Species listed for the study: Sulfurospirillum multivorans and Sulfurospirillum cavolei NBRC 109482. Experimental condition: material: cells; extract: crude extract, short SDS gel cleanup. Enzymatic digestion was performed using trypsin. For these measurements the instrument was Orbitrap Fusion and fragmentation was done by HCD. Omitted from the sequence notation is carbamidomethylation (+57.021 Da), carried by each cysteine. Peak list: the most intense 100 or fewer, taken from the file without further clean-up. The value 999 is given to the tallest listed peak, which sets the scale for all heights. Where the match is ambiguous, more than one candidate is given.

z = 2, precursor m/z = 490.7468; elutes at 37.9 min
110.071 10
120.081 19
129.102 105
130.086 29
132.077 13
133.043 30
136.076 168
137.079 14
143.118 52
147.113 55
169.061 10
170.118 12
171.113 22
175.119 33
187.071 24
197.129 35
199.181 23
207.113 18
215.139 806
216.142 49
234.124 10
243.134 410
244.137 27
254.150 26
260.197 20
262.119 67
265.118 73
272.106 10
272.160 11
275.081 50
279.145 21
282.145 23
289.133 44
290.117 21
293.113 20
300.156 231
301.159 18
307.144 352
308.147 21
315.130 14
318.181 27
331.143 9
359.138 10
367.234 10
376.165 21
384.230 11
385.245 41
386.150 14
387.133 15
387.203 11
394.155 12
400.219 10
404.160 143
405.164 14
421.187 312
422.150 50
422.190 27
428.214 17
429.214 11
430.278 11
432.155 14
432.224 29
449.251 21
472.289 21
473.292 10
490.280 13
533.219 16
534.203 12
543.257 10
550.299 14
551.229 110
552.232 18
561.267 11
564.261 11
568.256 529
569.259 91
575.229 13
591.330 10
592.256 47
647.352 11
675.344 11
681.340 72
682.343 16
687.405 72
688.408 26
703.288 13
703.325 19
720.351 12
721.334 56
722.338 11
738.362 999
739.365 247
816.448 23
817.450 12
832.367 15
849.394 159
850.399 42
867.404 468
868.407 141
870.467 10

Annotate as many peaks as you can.
y1 +K 147.113, y2 +C 307.144, y3 +N 421.187, y4 +F 568.256, y5 +I 681.340, y6 +G 738.362, y7 +E 867.404, b2 +IE 243.134, b3 +G 300.156, y1-18 129.102, y1-17 130.086, y2-18 289.133, y2-17 290.117, y3-17 404.160, y4-17 551.229, y6-17 721.334, y7-18 849.394, b3-18 282.145, a2 215.139, a3 272.160, int GI-28 143.118, int EG-18 169.061, int GI 171.113, int EG 187.071, int FN-28 234.124, int FN 262.119, int NC 275.081, int GIF 318.181, int FNC 422.150, int GIFN 432.224, imm F 120.081, imm C(cam) 133.043, a2 iso1 216.142, b2 iso1 244.137, b3 iso1 301.159, y2 iso1 308.147, y3-17 iso1 405.164, y3 iso1 422.190, y4-17 iso1 552.232, y4 iso1 569.259, y5 iso1 682.343, y6-17 iso1 722.338, y6 iso1 739.365, y7-18 iso1 850.399, y7 iso1 868.407

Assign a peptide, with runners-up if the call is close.
IEGIFNCK (0.99)